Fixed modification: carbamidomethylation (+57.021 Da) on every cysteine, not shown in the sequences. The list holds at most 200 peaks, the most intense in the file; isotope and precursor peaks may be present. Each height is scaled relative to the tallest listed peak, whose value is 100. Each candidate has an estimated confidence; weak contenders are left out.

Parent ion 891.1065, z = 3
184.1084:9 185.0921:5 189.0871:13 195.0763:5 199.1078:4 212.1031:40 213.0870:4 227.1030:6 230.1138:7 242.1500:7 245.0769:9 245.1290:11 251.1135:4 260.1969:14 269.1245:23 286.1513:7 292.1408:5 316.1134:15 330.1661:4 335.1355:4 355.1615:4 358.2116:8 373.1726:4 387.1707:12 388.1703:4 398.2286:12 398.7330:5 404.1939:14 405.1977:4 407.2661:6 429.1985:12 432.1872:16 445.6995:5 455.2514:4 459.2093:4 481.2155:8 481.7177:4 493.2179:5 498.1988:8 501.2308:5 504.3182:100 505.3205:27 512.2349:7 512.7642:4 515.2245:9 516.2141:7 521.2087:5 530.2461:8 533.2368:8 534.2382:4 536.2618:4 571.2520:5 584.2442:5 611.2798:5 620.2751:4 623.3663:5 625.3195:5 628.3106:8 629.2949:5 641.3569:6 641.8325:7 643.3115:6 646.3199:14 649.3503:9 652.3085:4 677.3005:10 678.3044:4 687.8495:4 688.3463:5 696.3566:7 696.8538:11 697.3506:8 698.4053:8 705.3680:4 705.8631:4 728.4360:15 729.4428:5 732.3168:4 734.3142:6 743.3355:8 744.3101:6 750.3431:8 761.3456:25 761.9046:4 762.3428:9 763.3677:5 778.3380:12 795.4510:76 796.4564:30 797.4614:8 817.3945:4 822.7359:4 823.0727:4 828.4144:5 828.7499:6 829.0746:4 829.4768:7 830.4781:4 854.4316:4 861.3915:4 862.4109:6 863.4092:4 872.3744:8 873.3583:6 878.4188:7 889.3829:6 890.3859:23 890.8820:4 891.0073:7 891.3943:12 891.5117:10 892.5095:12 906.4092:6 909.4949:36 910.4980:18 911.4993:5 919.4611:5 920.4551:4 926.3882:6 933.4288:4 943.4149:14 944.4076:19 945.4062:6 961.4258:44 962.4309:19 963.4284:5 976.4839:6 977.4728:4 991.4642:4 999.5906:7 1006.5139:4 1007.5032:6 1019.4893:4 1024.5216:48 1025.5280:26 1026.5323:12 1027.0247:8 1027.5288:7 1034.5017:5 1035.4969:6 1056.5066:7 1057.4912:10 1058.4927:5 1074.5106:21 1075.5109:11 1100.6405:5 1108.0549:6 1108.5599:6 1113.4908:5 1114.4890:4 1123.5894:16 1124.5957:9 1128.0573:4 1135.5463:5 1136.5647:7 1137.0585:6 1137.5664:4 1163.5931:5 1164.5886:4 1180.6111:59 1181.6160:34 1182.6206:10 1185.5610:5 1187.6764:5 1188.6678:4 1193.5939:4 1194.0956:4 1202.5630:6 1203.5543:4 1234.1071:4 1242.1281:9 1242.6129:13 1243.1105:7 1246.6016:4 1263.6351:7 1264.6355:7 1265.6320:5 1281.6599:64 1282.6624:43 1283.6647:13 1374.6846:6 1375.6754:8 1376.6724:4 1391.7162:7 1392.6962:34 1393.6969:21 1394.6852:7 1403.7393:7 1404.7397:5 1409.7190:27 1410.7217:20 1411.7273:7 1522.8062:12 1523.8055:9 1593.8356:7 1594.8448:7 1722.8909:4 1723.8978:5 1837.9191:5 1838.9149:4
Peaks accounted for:
  260.1969 y2 +IK
  407.2661 y3 +F
  504.3182 y4 +P
  698.4053 y6 +GH
  795.4510 y7 +P
  398.2286 y7++
  909.4949 y8 +N
  455.2514 y8++
  1024.5216 y9 +D
  512.7642 y9++
  1123.5894 y10 +V
  1180.6111 y11 +G
  1281.6599 y12 +T
  1409.7190 y13 +Q
  705.3680 y13++
  1522.8062 y14 +I
  761.9046 y14++
  1593.8356 y15 +A
  1722.8909 y16 +E
  1837.9191 y17 +D
  919.4611 y17++
  1108.0549 y20++ +YTL
  1136.5647 y21++ +G
  1193.5939 y22++ +N
  828.4144 y23+++ +P
  189.0871 b2 +ST
  1006.5139 y9-H2O
  1007.5032 y9-NH3
  1163.5931 y11-NH3
  1264.6355 y12-NH3
  1391.7162 y13-H2O
  1392.6962 y13-NH3
  696.3566 y13-H2O++
  696.8538 y13-NH3++
  1128.0573 y21-NH3++
  184.1084 PN-CO internal
  199.1078 TP internal
  212.1031 PN internal
  230.1138 QT internal
  242.1500 IQ internal
  245.0769 DE internal
  245.1290 PF internal
  269.1245 PNG internal
  292.1408 PGH internal
  316.1134 DEA internal
  330.1661 TLD internal
  335.1355 NGY internal
  358.2116 PFI internal
  373.1726 TGVD internal
  429.1985 LDEA internal
  432.1872 PNGY internal
  459.2093 TLDE internal
  533.2368 PNGYT internal
  536.2618 PGHPF internal
  646.3199 PNGYTL internal
  649.3503 PGHPFI internal
  398.7330 y7++ iso1
  505.3205 y4 iso1
  534.2382 PNGYT internal iso1
  697.3506 y13-NH3++ iso1
  705.8631 y13++ iso1
  796.4564 y7 iso1
  797.4614 y7 iso2
  828.7499 y23+++ iso1
  910.4980 y8 iso1
  911.4993 y8 iso2
  1025.5280 y9 iso1
  1026.5323 y9 iso2
  1027.5288 y9 iso3
  1108.5599 y20++ iso1
  1124.5957 y10 iso1
  1137.0585 y21++ iso1
  1137.5664 y21++ iso2
  1164.5886 y11-NH3 iso1
  1181.6160 y11 iso1
  1182.6206 y11 iso2
  1194.0956 y22++ iso1
  1265.6320 y12-NH3 iso1
  1282.6624 y12 iso1
  1283.6647 y12 iso2
  1393.6969 y13-NH3 iso1
  1410.7217 y13 iso1
  1411.7273 y13 iso2
  1523.8055 y14 iso1
  1594.8448 y15 iso1
  1723.8978 y16 iso1
  1838.9149 y17 iso1
Putative peptide: STPNGYTLDEAIQTGVDNPGHPFIK (99%)
Cleavages seen: 19 of 24 | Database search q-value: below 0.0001 | Observed mass: 2670.298 Da | Order not shown by the fragments: S1-T2, Y6-L8, G20-H21, I24-K25

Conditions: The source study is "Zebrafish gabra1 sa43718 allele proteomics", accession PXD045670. organism=Danio rerio. The sample: material: whole brain homogenate. For digestion, trypsin was used. Run on Q Exactive.